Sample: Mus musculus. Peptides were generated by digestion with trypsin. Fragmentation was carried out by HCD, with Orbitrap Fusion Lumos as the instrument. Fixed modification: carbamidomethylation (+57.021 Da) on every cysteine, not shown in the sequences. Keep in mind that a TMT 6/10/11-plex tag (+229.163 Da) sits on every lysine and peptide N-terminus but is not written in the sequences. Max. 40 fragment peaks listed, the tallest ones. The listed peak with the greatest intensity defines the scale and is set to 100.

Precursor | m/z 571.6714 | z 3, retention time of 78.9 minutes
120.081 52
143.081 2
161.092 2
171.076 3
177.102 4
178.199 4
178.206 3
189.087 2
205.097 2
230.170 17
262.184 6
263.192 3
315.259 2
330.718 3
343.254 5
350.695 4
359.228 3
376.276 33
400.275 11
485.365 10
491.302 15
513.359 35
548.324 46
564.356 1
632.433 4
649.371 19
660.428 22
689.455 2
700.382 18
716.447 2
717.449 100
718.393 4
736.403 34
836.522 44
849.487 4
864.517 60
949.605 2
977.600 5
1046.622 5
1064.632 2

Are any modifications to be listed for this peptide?
No, none to report.

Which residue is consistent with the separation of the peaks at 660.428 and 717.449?
For a gap of 57.021, the match is glycine (G), with residue mass 57.021.

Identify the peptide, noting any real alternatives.
LGIFGFLSTGDK (confident)

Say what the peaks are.
376.276  y1
491.302  y2
548.324  y3
649.371  y4
736.403  y5
849.487  y6
343.254  b1
400.275  b2
513.359  b3
660.428  b4
717.449  b5
864.517  b6
977.600  b7
1064.632  b8
718.393  y5-18
1046.622  b8-18
315.259  a1
485.365  a3
632.433  a4
689.455  a5
836.522  a6
949.605  a7
161.092  int ST-28
171.076  int ST-18
177.102  int FG-28
189.087  int ST
205.097  int FG
120.081  imm. F
230.170  tag ion

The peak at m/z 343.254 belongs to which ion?
The peak at m/z 343.254 comes from b1, that is, the first residue (L), charge 1+.